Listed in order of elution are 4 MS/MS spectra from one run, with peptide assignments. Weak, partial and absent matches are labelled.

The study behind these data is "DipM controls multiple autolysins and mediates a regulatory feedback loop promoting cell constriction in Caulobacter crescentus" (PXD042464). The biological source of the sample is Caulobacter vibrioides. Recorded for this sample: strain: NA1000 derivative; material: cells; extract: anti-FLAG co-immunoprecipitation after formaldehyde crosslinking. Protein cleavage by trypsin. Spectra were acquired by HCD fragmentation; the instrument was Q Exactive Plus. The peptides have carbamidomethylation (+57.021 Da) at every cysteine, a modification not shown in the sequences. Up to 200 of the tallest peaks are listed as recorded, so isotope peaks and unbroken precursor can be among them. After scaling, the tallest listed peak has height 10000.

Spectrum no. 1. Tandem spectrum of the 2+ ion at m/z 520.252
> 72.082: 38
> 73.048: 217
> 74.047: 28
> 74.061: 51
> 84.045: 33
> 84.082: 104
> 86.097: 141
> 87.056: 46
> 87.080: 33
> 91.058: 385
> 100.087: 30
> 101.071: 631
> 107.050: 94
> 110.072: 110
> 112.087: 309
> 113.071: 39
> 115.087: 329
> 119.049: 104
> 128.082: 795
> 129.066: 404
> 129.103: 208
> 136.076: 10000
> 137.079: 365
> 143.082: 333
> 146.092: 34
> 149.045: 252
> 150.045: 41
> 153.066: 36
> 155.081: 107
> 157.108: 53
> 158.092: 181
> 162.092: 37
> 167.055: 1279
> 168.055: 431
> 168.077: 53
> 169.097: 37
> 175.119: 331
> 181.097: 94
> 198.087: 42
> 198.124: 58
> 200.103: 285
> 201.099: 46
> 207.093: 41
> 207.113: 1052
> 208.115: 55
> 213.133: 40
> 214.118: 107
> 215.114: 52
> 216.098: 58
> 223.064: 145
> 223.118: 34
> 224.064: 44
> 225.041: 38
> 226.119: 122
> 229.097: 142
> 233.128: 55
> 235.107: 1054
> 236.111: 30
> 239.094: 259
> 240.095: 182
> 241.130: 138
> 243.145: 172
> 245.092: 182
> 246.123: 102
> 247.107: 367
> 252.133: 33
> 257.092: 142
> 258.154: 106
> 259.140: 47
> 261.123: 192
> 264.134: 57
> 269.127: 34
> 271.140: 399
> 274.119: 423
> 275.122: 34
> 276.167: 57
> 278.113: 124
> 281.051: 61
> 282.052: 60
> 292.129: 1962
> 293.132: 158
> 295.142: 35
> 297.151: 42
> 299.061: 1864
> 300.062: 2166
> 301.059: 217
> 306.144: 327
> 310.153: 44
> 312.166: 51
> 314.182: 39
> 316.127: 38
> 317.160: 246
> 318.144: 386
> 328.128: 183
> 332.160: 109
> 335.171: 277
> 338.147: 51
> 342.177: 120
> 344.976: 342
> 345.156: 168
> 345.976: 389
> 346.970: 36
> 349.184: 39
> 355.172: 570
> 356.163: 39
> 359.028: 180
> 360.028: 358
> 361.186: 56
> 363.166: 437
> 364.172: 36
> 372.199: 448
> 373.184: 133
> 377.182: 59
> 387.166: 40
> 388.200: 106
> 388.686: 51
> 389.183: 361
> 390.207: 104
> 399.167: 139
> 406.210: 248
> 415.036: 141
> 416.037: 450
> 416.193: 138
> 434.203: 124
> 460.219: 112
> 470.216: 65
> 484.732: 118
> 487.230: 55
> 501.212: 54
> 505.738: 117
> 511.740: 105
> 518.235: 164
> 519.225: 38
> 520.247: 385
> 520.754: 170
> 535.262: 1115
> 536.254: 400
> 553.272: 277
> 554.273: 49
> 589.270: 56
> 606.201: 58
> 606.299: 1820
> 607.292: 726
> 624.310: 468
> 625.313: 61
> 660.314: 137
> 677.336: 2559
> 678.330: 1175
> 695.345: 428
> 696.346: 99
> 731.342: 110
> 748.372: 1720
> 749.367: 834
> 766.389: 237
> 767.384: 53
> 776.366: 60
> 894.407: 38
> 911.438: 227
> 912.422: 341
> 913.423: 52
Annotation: none
Sequences that fit: unknown
Neutral mass: 1038.489 Da

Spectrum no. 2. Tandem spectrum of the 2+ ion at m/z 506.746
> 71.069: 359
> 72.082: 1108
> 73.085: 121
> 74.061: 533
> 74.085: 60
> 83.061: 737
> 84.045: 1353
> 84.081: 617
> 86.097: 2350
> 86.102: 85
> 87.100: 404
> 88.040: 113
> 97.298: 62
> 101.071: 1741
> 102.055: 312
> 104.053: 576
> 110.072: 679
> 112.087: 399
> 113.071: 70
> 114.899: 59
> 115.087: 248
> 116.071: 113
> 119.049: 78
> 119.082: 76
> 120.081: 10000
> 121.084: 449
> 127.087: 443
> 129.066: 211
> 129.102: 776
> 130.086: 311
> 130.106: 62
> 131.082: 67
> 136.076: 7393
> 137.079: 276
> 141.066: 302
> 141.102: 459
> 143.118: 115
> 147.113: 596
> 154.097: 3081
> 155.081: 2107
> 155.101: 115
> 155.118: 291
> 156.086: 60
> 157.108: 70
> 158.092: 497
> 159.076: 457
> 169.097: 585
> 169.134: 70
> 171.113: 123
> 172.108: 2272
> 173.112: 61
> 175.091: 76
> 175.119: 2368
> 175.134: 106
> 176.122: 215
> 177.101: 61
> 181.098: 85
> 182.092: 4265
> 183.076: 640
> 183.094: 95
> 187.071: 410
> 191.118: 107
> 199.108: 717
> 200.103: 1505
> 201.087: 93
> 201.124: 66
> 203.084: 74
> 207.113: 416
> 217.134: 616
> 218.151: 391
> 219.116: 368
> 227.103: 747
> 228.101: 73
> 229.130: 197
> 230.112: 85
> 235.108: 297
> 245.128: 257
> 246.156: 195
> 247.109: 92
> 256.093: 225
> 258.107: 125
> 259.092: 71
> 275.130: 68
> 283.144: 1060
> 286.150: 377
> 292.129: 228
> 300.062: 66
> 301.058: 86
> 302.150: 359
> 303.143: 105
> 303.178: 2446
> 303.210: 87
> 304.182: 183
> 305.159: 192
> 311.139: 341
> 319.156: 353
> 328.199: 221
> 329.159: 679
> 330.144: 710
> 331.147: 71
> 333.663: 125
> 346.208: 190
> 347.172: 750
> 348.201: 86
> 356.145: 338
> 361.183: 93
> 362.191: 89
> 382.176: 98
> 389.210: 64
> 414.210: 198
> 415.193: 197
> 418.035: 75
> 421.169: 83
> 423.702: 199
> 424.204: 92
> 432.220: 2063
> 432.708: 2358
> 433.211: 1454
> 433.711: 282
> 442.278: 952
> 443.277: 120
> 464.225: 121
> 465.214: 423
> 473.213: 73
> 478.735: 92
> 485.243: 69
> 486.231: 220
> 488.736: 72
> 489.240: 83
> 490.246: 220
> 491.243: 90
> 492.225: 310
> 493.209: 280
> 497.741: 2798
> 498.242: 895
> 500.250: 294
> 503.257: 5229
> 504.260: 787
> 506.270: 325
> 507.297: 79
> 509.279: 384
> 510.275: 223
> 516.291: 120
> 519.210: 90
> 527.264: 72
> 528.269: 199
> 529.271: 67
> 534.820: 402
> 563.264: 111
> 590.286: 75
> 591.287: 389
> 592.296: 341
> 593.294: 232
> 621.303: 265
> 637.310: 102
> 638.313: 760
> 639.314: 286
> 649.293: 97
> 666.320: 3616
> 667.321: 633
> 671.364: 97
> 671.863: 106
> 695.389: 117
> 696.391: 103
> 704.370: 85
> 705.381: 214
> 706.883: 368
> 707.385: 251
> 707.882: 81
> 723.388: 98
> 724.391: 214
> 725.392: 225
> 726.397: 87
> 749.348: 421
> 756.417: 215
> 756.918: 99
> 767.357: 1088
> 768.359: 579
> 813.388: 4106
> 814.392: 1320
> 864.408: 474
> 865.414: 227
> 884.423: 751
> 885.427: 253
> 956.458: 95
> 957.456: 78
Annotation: 84.045 -> immonium E-H2O, 101.071 -> a1, 102.055 -> immonium E, 112.087 -> immonium R-NH3, 120.081 -> immonium F, 121.084 -> immonium F isotope, 129.066 -> internal-GA, 136.076 -> immonium Y, 137.079 -> immonium Y isotope, 157.108 -> y1-H2O, 158.092 -> y1-NH3, 159.076 -> internal-EG-CO, 172.108 -> a2, 173.112 -> a2 isotope, 175.119 -> y1, 176.122 -> y1 isotope, 182.092 -> b2-H2O, 183.076 -> b2-NH3, 183.094 -> b2-H2O isotope, 187.071 -> internal-EG, 200.103 -> b2, 201.087 -> internal-AE, 207.113 -> internal-YA-CO, 229.130 -> y2-NH3, 235.108 -> internal-YA, 246.156 -> y2, 258.107 -> internal-AEG, 283.144 -> internal-FY-CO, 286.150 -> y3-NH3, 303.178 -> y3, 304.182 -> y3 isotope, 311.139 -> internal-FY, 329.159 -> b3-H2O, 330.144 -> b3-NH3, 331.147 -> b3-NH3 isotope, 333.663 -> y6++, 347.172 -> b3, 382.176 -> internal-AFY, 414.210 -> y4-H2O, 415.193 -> y4-NH3, 421.169 -> internal-YAEG, 432.220 -> y4, 485.243 -> y5-H2O, 486.231 -> y5-NH3, 492.225 -> b4-H2O, 493.209 -> b4-NH3, 497.741 -> parent-H2O++, 498.242 -> parent-H2O++ isotope, 503.257 -> y5, 504.260 -> y5 isotope, 563.264 -> b5-H2O, 649.293 -> y6-NH3, 666.320 -> y6, 667.321 -> y6 isotope, 813.388 -> y7, 814.392 -> y7 isotope, 884.423 -> y8, 885.427 -> y8 isotope
Sequences that fit:
1. QAFYAEGAR: 0.99
Modified residues: none
Calculated monoisotopic mass: 1011.4774 Da
Intensity explained: 62%
Organism: Caulobacter vibrioides
Neutral mass: 1011.477 Da
Order not shown by the fragments: none

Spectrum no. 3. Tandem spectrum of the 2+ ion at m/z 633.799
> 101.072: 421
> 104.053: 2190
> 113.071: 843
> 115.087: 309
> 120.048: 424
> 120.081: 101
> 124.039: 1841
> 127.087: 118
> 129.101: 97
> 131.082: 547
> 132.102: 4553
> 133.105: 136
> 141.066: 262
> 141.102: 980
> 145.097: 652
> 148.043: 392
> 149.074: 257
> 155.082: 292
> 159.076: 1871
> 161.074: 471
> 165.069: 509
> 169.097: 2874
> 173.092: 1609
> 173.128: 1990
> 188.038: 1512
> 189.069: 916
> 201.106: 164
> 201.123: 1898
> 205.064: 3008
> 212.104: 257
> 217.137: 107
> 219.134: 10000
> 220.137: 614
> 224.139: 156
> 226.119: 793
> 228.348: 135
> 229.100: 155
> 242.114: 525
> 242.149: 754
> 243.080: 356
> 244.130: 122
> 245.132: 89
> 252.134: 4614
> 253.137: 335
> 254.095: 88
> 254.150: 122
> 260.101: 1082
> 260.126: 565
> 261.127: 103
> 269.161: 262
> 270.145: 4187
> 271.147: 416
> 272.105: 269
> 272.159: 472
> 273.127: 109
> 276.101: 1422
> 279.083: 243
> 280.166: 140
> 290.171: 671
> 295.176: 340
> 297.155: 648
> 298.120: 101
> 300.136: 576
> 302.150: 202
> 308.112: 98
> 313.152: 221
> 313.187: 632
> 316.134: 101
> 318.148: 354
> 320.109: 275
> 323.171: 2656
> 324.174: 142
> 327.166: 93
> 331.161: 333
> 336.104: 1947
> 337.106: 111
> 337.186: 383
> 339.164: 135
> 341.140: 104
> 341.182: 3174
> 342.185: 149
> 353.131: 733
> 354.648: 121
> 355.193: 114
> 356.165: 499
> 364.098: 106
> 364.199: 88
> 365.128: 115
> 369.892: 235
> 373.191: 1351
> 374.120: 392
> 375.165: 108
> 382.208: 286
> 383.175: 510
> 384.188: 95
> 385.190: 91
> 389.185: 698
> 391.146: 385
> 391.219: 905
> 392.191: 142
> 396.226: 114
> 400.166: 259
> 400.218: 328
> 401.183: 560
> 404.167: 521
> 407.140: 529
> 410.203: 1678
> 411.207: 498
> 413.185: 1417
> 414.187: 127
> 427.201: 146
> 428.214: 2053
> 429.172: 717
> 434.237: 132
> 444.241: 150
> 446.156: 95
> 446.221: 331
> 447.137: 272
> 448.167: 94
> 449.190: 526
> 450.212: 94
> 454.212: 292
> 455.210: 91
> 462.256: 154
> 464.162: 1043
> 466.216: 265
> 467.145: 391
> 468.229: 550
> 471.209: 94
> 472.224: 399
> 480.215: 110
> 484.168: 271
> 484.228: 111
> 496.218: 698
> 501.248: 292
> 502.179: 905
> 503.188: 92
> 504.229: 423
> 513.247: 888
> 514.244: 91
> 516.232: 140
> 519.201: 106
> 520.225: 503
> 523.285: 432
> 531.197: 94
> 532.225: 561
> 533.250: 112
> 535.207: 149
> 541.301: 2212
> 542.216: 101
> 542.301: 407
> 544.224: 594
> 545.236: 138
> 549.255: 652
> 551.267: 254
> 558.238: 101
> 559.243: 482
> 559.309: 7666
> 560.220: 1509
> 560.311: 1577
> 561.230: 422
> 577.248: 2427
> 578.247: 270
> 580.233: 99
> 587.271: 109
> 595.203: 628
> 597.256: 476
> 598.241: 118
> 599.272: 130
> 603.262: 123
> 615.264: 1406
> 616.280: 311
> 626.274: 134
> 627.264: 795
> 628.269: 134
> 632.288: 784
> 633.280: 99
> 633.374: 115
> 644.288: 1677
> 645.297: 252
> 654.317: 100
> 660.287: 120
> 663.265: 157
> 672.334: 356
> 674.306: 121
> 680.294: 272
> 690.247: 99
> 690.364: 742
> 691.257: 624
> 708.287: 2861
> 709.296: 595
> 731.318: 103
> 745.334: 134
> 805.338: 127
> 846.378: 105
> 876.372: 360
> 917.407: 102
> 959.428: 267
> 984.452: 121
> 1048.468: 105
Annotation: 101.072 -> immonium Q, 104.053 -> immonium M, 132.102 -> y1, 133.105 -> y1 isotope, 141.066 -> b2-CH4SO, 201.123 -> y2-H2O, 205.064 -> b2, 219.134 -> y2, 220.137 -> y2 isotope, 226.119 -> internal-ATA-H2O, 242.114 -> internal-TAS-H2O, 244.130 -> internal-ATA, 252.134 -> internal-PAT-H2O, 253.137 -> internal-PAT-H2O isotope, 260.126 -> internal-TAS, 261.127 -> internal-TAS isotope, 270.145 -> internal-PAT, 271.147 -> internal-PAT isotope, 272.105 -> b3-CH4SO, 272.159 -> y3-H2O, 290.171 -> y3, 300.136 -> internal-MPA, 308.112 -> a3, 331.161 -> internal-ATAS, 336.104 -> b3, 337.106 -> b3 isotope, 341.182 -> internal-PATA, 342.185 -> internal-LMP, 373.191 -> internal-MQL, 391.219 -> y4, 400.166 -> b4-CH4SO, 401.183 -> internal-MPAT, 407.140 -> internal-M[Oxidation]MQ, 428.214 -> internal-PATAS, 444.241 -> y5-H2O, 446.156 -> b4-H2O, 447.137 -> b4-NH3, 462.256 -> y5, 464.162 -> b4, 504.229 -> internal-MQLM, 513.247 -> b5-CH4SO, 520.225 -> internal-M[Oxidation]MQL, 541.301 -> y6-H2O, 542.301 -> y6-H2O isotope, 549.255 -> a5, 559.309 -> y6, 560.220 -> b5-NH3, 560.311 -> y6 isotope, 577.248 -> b5, 578.247 -> b5 isotope, 644.288 -> b6-CH4SO, 645.297 -> b6-CH4SO isotope, 672.334 -> y7-H2O, 680.294 -> a6, 691.257 -> b6-NH3, 708.287 -> b6, 709.296 -> b6 isotope, 805.338 -> b7, 876.372 -> b8, 1048.468 -> b10
Sequences that fit:
1. GM[Oxidation]MQLMPATASL: 0.80
2. GMM[Oxidation]QLMPATASL: 0.20
The fragments leave the site open.
Organism: Caulobacter vibrioides
Neutral mass: 1265.583 Da

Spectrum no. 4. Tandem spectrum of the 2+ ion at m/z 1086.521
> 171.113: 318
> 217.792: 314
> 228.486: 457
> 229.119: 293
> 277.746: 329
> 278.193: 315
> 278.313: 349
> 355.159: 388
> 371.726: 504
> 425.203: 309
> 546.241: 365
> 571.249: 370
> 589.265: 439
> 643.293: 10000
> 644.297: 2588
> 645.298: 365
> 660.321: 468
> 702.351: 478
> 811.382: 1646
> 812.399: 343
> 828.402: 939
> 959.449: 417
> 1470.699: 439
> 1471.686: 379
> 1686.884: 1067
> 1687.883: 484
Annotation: 171.113 -> internal-VA, 425.203 -> internal-PPTE, 546.241 -> y5, 571.249 -> b6-H2O, 589.265 -> b6, 643.293 -> y6, 644.297 -> y6 isotope, 645.298 -> y6 2nd isotope, 660.321 -> internal-PMVANF, 702.351 -> b7, 811.382 -> y8, 1470.699 -> y14
Sequences that fit:
1. GMDTLALPMVANFPAPPTEEA: 0.90
Modified residues: none
Calculated monoisotopic mass: 2171.0279 Da
Intensity explained: 73%
Organism: Caulobacter vibrioides
Neutral mass: 2171.027 Da
Order not shown by the fragments: G1-A6, P8-F13, P14-A15, P17-A21